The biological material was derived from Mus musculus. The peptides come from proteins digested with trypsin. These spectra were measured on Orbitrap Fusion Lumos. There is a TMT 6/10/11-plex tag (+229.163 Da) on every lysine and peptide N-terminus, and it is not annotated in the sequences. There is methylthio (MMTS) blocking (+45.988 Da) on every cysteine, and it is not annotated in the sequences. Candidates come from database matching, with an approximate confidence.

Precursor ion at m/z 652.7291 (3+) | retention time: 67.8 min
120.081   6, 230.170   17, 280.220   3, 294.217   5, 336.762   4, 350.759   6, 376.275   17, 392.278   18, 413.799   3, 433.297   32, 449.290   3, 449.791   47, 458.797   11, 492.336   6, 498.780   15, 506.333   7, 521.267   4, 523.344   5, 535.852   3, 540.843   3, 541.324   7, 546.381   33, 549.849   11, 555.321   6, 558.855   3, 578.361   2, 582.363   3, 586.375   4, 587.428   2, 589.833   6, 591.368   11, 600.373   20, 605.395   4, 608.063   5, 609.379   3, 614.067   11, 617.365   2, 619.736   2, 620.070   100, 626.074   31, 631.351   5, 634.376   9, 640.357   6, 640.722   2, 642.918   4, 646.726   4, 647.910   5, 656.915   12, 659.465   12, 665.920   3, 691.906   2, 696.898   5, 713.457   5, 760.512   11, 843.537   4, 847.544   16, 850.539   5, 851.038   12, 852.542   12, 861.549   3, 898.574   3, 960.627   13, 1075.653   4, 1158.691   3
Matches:
* KLT(ph)DISTIIGK (confidence 0.99)
PTMs: phosphorylation on T3; Calculated mass: 1955.1677 Da; Error: -1.1 ppm; Bonds covered: 10 of 10; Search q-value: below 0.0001; Protein: Titin (Ttn, A2ASS6)
Fragment matches: tag ion 230.170, b1++ 294.217, b2++ 350.759, y1 376.275, b3-H3PO4++ 392.278, y2 433.297, b4-H3PO4++ 449.791, b4++ 498.780, b5-H3PO4++ 506.333, y3 546.381, b6-H3PO4++ 549.849, b5++ 555.321, b1 587.428, b6-H2O++ 589.833, b7-H3PO4++ 600.373, parent-H3PO4+++ 620.070, b7-H2O++ 640.357, parent-H2O+++ 646.726, b8-H3PO4++ 656.915, y4 659.465, b8-H2O++ 696.898, b9-H3PO4++ 713.457, y5 760.512, y6 847.544, b4-H3PO4 898.574, y7 960.627, y8 1075.653, y9-H3PO4 1158.691